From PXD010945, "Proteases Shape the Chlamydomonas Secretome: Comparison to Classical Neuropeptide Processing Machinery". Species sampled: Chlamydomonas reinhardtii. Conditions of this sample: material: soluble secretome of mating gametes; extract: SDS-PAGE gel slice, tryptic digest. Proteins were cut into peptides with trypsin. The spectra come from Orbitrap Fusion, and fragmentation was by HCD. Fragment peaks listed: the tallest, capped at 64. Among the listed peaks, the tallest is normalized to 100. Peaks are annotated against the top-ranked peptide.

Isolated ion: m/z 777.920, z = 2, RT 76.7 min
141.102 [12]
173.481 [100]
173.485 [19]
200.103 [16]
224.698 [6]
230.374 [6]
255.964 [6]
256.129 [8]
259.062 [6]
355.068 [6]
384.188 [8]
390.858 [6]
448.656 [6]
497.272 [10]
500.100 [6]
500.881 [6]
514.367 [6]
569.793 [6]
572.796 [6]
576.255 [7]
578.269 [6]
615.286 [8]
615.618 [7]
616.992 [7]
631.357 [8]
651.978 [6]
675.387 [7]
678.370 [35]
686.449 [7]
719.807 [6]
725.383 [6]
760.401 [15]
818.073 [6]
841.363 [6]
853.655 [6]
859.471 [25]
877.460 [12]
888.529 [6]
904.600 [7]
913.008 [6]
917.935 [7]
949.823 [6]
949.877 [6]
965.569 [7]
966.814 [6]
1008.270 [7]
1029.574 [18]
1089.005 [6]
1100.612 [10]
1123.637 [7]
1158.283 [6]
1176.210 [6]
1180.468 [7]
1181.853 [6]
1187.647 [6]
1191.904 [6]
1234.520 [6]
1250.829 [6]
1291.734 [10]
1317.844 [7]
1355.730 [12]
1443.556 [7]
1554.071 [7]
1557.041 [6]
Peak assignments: 631.357 -> y(5) | 760.401 -> y(6) | 859.471 -> y(7) | 1029.574 -> y(9) | 1100.612 -> y(10) | 1187.647 -> y(11) | 1355.730 -> y(13) | 678.370 -> y(13)++ | 200.103 -> b(2) | 1291.734 -> y(13)-CH4SO | 256.129 -> int. PAS | 384.188 -> int. QPAS | 497.272 -> int. PASAGI
Best match: AQPASAGIVEPLM[+15.9949]VR 98%
Molecular formula: C67H115N19O21S
Backbone bonds with an ion: 7 of 14
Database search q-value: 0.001
Source protein: Uroporphyrinogen decarboxylase (CHLRE_02g076300v5, A0A2K3E068)
Species: Chlamydomonas reinhardtii
Measured neutral mass: 1553.825 Da
Cleavage: one end was not made by the enzyme
Order taken from the database: A1-Q2, P3-A4, G7-I8, P11-R15